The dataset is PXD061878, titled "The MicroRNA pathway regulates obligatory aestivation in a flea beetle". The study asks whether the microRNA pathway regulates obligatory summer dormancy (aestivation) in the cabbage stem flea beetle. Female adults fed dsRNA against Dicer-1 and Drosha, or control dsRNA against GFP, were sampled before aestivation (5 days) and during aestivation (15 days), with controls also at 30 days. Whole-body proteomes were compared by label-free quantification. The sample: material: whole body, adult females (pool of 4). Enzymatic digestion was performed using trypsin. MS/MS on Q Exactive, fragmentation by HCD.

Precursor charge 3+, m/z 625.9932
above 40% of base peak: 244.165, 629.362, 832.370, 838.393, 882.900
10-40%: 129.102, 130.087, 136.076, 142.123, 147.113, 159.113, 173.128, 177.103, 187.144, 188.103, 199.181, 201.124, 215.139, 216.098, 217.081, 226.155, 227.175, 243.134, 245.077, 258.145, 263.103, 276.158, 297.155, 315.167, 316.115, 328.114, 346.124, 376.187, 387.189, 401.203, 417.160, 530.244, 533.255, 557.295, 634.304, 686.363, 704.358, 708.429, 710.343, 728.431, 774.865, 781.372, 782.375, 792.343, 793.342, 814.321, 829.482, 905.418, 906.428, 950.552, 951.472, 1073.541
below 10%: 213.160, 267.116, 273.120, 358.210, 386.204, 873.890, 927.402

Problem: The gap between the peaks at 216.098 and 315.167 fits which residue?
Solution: A gap of 99.069 fits valine (V), residue mass 99.068.

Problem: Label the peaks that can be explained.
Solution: y6 at 629.36 | y2 at 244.17 | b2 at 216.10 | y1-H2O at 129.10 | y1 at 147.11 | b3 at 315.17 | y7 at 728.43 | internal DET at 346.12 | a2 at 188.10 | b3-H2O at 297.16 | b5 at 557.30 | internal TVG at 258.15 | y8 at 829.48 | b6 at 704.36 | y1-NH3 at 130.09 | internal DET-H2O at 328.11 | y10 at 1073.54 | y2-H2O at 226.16 | internal ETVG at 387.19 | internal EFV at 376.19 | internal GTN at 273.12 | internal GTNI at 386.20

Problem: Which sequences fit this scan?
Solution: NTVLEFVDETVGTNIPK (0.99)

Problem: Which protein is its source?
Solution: Elongation factor G, mitochondrial (PSYICH_LOCUS13301, A0A9P0DBA2), residues 555 to 571.

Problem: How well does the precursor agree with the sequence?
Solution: Calculated m/z: 625.9948; error: -2.5 ppm.

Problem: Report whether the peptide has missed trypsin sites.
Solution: The peptide contains none.